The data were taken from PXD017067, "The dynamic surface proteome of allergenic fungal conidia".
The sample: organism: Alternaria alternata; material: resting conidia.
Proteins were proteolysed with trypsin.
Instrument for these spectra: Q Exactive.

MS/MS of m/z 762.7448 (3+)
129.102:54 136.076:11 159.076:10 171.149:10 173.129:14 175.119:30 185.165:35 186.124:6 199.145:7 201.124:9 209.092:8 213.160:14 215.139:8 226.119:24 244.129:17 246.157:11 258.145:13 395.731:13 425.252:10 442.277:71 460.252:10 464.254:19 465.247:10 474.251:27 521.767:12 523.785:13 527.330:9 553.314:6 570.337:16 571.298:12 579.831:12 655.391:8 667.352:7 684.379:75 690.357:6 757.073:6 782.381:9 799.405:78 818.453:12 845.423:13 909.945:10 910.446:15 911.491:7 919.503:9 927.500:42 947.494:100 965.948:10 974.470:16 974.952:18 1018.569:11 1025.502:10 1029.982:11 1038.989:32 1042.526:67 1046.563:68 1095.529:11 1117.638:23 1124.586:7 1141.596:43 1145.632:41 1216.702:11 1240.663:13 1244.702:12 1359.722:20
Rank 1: TGVLRQYEVVVDKDNQPVAR
Chance of being right: 99%
Chemical formula: C99H164N30O32 | Explained intensity: 78% | Backbone bonds with an ion: 16 of 19 | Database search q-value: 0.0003 | Stretches of unproven order: T1-G2, L4-R5, P17-V18
Assigned peaks:
129.102 54 unknown
136.076 11 Y immonium
159.076 10 b(2)
171.149 10 VV-CO internal
173.129 14 unknown
175.119 30 y(1)
185.165 35 VL-CO internal
186.124 6 unknown
199.145 7 VV internal
201.124 9 unknown
209.092 8 unknown
213.160 14 VL internal
215.139 8 unknown
226.119 24 QP internal
244.129 17 DK internal
246.157 11 y(2)
258.145 13 b(3)
395.731 13 unknown
425.252 10 y(4)-NH3
442.277 71 y(4)
460.252 10 unknown
464.254 19 y(8)++
465.247 10 b(8)-H2O++
474.251 27 b(8)++
521.767 12 y(9)++
523.785 13 b(9)++
527.330 9 b(5)
553.314 6 y(5)-NH3
570.337 16 y(5)
571.298 12 y(10)++
579.831 12 unknown
655.391 8 b(6)
667.352 7 y(6)-NH3
684.379 75 y(6)
690.357 6 unknown
757.073 6 prec-NH3+++
782.381 9 y(7)-NH3
799.405 78 y(7)
818.453 12 b(7)
845.423 13 unknown
909.945 10 unknown
910.446 15 unknown
911.491 7 unknown
919.503 9 a(8)
927.500 42 y(8)
947.494 100 b(8)
965.948 10 unknown
974.470 16 unknown
974.952 18 unknown
1018.569 11 a(9)
1025.502 10 y(9)-NH3
1029.982 11 unknown
1038.989 32 unknown
1042.526 67 y(9)
1046.563 68 b(9)
1095.529 11 unknown
1117.638 23 a(10)
1124.586 7 unknown
1141.596 43 y(10)
1145.632 41 b(10)
1216.702 11 a(11)
1240.663 13 y(11)
1244.702 12 b(11)
1359.722 20 b(12)